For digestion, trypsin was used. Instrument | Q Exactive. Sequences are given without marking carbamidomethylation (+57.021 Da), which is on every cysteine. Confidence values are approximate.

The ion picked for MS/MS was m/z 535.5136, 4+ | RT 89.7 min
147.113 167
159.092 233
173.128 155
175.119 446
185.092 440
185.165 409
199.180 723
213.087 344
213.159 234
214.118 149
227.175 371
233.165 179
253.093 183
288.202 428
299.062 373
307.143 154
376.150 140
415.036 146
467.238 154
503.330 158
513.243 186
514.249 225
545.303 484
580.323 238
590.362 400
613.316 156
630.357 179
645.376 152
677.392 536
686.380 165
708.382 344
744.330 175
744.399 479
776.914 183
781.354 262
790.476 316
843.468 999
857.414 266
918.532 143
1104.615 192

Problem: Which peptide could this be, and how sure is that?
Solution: DPAGMDPDHVWQLSSSLKR
Confidence: almost certain
Other contenders: none

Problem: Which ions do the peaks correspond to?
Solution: imm W = 159.092; y1 = 175.119; a2 = 185.092; b2 = 213.087; y4 = 503.330; y5 = 590.362; y6 = 677.392; y13 2+ = 776.914; y7 = 790.476; y8 = 918.532; y9 = 1104.615

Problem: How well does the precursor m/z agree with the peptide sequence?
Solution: Expected m/z 535.5126; deviation +1.8 ppm.

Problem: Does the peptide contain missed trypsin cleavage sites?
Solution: The count is 1, after K18.

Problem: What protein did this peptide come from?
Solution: Signal peptidase complex subunit 2 (A0A8P4KD17), residues 141 to 159.